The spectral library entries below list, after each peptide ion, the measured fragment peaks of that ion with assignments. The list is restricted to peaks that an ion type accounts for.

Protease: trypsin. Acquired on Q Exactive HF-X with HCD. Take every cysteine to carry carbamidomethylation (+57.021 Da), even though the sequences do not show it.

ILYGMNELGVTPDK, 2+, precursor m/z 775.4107
104.055	91 "immonium M"
129.104	50 "y1-H2O"
130.088	50 "y1-NH3"
136.078	435 "immonium Y"
147.115	132 "y1"
199.183	1000 "a2"
213.090	53 "int. PD"
221.095	91 "int. YG"
227.179	719 "b2"
244.096	35 "int. NE"
249.163	106 "int. LY-CO"
262.143	83 "y2"
277.158	34 "int. LY"
334.181	75 "int. LYG"
341.186	46 "y3-H2O"
352.137	37 "int. YGM"
359.197	671 "y3"
390.246	42 "b3"
442.235	51 "y4-H2O"
447.270	41 "b4"
460.246	542 "y4"
559.318	54 "y5"
616.340	347 "y6"
662.325	95 "y12^2+"
729.424	210 "y7"
858.469	102 "y8"
972.510	285 "y9"
1103.554	135 "y10"
1160.577	506 "y11"
1306.608	33 "y12-NH3"
1323.643	568 "y12"
1436.728	43 "y13"
Reliability: very high, 99%

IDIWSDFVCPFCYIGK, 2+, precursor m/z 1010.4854
120.083	117 "immonium F"
129.104	147 "y1-H2O"
136.077	67 "immonium Y"
147.115	114 "y1"
159.094	829 "immonium W"
186.126	102 "y2-H2O"
201.127	112 "a2"
204.137	549 "y2"
229.121	480 "b2"
272.180	160 "int. IW-CO"
274.123	76 "int. WS"
300.174	202 "int. IW"
317.222	251 "y3"
342.207	514 "b3"
350.139	98 "int. SDF"
387.208	78 "int. IWS"
389.150	165 "int. WSD"
405.167	214 "int. CPF"
415.205	132 "int. DIW"
449.211	98 "int. SDFV"
480.289	342 "y4"
500.294	160 "a4"
528.289	245 "b4"
536.220	82 "int. WSDF"
568.230	113 "int. PFCY"
615.320	124 "b5"
640.318	247 "y5"
681.312	139 "int. PFCYI"
712.342	102 "b6-H2O"
730.353	134 "b6"
877.405	81 "b7"
884.445	927 "y7"
976.481	76 "b8"
1044.478	1000 "y8"
1143.552	415 "y9"
1290.611	280 "y10"
1405.652	255 "y11"
1492.678	414 "y12"
1493.675	438 "y12 13C"
1678.749	107 "y13"
1679.766	164 "y13 13C"
Reliability: very high, 99%

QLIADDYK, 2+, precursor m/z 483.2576
101.073	54 "a1"
129.104	492 "y1-H2O"
130.088	329 "y1-NH3"
136.078	304 "immonium Y"
147.115	646 "y1"
157.136	56 "int. IA-CO"
159.079	318 "int. AD-CO"
185.132	78 "int. IA"
187.074	43 "int. AD"
214.158	419 "a2"
224.143	351 "b2-H2O"
225.126	79 "b2-NH3"
242.153	123 "b2"
292.172	82 "y2-H2O"
302.103	149 "int. ADD"
310.181	1000 "y2"
337.228	113 "b3-H2O"
338.210	90 "b3-NH3"
362.683	42 "y6^2+"
408.266	61 "b4-H2O"
415.188	80 "int. IADD"
425.208	208 "y3"
474.253	339 "parent-H2O^2+"
523.293	125 "b5-H2O"
540.237	249 "y4"
611.276	852 "y5"
638.323	453 "b6-H2O"
724.362	530 "y6"
837.447	63 "y7"
Reliability: very high, 99%

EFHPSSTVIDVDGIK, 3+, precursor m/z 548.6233
102.057	133 "a1"
110.073	164 "immonium H"
120.083	125 "immonium F"
129.104	217 "y1-H2O"
130.088	93 "y1-NH3"
147.115	229 "y1"
173.131	63 "int. TV-CO"
187.110	74 "int. DV-CO"
201.126	98 "int. TV"
215.106	78 "int. DV"
229.121	130 "int. ID"
235.122	51 "int. HP"
260.200	55 "y2"
272.128	49 "int. PSS"
286.143	49 "int. DGI"
317.223	359 "y3"
380.223	64 "y7^2+"
387.155	181 "int. DVDG"
396.172	167 "b3-H2O"
414.183	417 "b3"
432.252	189 "y4"
472.247	94 "int. PSSTV"
531.320	365 "y5"
580.260	92 "b5-H2O"
598.270	49 "b5"
646.349	1000 "y6"
667.290	83 "b6-H2O"
759.435	738 "y7"
768.341	415 "b7-H2O"
786.352	259 "b7"
857.427	49 "a8"
858.512	72 "y8"
867.412	198 "b8-H2O"
885.418	174 "b8"
Reliability: very high, 99%